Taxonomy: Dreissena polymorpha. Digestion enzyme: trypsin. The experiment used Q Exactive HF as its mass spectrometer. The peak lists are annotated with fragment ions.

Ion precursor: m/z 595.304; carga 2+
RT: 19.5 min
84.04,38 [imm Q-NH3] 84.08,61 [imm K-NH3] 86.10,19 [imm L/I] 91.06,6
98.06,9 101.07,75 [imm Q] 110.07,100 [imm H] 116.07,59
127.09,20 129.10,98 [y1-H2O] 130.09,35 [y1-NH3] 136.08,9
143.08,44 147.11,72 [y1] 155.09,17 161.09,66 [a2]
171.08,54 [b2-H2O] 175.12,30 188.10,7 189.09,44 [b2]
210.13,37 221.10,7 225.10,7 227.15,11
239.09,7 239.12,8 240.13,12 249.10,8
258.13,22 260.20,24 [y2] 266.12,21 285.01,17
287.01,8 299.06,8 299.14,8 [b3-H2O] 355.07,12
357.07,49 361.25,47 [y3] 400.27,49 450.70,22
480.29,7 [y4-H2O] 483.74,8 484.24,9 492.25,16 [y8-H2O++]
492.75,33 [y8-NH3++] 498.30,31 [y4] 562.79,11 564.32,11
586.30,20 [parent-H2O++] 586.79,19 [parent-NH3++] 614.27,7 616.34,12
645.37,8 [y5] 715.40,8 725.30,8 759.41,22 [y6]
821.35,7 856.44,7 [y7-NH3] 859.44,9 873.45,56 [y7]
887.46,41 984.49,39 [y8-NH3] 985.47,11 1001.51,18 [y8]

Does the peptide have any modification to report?
No modifications to list.

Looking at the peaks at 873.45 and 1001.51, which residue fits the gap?
Difference 128.06, in line with glutamine (Q) (residue mass 128.06).

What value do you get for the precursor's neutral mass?
Neutral mass = 2 × (m/z − 1.00728) = 1188.593 Da.

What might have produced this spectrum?
STQNNFHTLK (confidence 99%)

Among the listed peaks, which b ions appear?
b2.